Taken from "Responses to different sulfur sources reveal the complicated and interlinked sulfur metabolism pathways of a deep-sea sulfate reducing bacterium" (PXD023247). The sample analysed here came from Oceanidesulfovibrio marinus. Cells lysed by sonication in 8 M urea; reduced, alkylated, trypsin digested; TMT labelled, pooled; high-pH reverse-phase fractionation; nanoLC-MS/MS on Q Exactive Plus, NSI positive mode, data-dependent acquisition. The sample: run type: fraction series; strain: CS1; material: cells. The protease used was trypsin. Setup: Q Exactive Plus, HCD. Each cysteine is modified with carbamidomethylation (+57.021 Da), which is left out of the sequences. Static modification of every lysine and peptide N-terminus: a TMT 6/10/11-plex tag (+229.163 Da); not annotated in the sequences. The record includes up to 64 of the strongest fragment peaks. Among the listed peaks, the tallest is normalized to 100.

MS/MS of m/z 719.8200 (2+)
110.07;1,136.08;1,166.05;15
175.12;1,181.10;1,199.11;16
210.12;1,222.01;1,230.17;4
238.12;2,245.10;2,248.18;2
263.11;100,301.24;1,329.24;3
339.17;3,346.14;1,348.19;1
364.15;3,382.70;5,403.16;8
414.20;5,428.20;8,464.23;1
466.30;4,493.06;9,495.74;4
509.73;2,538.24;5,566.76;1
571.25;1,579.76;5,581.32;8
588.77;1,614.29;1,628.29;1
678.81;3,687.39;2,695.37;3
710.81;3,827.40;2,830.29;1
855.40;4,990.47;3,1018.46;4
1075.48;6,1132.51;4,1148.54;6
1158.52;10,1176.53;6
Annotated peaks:
166.05: y1 +M[Oxidation]
263.11: y2 +P
364.15: y3 +T
329.24: b1 +V
466.30: b2 +H
581.32: b3 +D
695.37: b4 +N
855.40: b5 +C
428.20: b5++
1018.46: b6 +Y
509.73: b6++
1075.48: b7 +G
538.24: b7++
1176.53: b8 +T
588.77: b8++
199.11: y2-CH4SO
245.10: y2-H2O
346.14: y3-H2O
403.16: y4-H2O
1158.52: b8-H2O
579.76: b8-H2O++
628.29: b9-H2O++
301.24: a1
827.40: a5
990.47: a6
1148.54: a8
710.81: p-H2O++
110.07: Imm-H
136.08: Imm-Y
230.17: intact tag
Peptide call: VHDNCYGTPM[Oxidation], probability 99%
Chemical formula: C57[13C]4H92N15[15N]O20S2 | Theoretical neutral mass: 1437.6220 Da | Matched intensity: 82% | Species: Oceanidesulfovibrio marinus | Measured neutral mass: 1437.625 Da | Residues the ladder does not order: none